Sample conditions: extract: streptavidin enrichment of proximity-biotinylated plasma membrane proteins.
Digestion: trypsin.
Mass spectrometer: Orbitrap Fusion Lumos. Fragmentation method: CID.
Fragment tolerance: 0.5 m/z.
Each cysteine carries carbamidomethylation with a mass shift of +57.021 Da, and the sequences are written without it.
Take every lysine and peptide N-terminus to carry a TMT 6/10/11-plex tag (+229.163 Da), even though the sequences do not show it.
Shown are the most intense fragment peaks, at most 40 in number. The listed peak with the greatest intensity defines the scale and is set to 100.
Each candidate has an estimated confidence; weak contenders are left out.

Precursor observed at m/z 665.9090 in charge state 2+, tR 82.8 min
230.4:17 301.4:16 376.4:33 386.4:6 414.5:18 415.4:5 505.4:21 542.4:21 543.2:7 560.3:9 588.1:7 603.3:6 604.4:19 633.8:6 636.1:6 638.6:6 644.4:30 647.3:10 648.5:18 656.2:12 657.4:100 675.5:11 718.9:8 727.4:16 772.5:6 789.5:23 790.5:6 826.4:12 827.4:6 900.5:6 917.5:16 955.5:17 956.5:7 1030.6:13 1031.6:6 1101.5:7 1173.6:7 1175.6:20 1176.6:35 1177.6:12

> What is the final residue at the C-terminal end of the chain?
The residue is lysine (K).

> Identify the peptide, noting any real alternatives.
ALQNAVEK 0.99

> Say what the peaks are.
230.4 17 n/a
301.4 16 b1
376.4 33 y1
386.4 6 a2
414.5 18 b2
415.4 5 b2 isotope
505.4 21 y2
542.4 21 b3
543.2 7 b3 isotope
560.3 9 n/a
588.1 7 n/a
603.3 6 n/a
604.4 19 y3
633.8 6 n/a
636.1 6 n/a
638.6 6 n/a
644.4 30 n/a
647.3 10 n/a
648.5 18 n/a
656.2 12 n/a
657.4 100 n/a
675.5 11 y4
718.9 8 n/a
727.4 16 b5
772.5 6 y5-NH3
789.5 23 y5
790.5 6 y5 isotope
826.4 12 b6
827.4 6 b6 isotope
900.5 6 y6-NH3
917.5 16 y6
955.5 17 b7
956.5 7 b7 isotope
1030.6 13 y7
1031.6 6 y7 isotope
1101.5 7 n/a
1173.6 7 n/a
1175.6 20 n/a
1176.6 35 n/a
1177.6 12 n/a